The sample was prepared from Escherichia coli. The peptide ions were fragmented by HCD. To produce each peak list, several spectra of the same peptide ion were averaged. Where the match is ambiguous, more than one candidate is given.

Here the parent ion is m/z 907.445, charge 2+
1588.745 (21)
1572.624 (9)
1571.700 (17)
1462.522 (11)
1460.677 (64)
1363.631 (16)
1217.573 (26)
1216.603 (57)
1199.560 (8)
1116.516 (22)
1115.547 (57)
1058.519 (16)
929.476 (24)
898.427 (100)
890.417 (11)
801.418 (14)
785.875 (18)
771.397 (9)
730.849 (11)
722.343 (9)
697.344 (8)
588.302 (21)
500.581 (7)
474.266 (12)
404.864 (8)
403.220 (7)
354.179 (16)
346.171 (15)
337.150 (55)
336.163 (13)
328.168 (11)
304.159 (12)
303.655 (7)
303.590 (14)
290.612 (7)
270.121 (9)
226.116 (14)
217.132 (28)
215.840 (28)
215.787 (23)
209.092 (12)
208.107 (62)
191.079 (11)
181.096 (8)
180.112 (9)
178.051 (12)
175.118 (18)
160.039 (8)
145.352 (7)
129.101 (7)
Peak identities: 898.427 = prec-H2O²⁺ | 1460.677 = y13 | 208.107 = b2-H2O | 1216.603 = y11 | 1115.547 = y10 | 337.150 = b3-NH3 | 929.476 = y8 | 588.302 = y5 | 1588.745 = y14 | 175.118 = y1 | 785.875 = y14-H2O²⁺ | 1571.700 = y14-NH3 | 354.179 = b3 | 1058.519 = y9 | 1363.631 = y12 | 346.171 = internal PFT | 801.418 = y7 | 226.116 = b2 | 336.163 = b3-H2O | 209.092 = b2-NH3 | 304.159 = y2 | 474.266 = y4 | 328.168 = internal PFT-H2O | 730.849 = y13²⁺ | 722.343 = y13-NH3²⁺ | 1199.560 = y11-NH3 | 403.220 = y3
Candidates:
* QPQPFTGEQNVNAVER | high
Backbone bonds with an ion: 13 of 15
Organism: Escherichia coli
Order not shown by the fragments: Q1-P2, N10-V11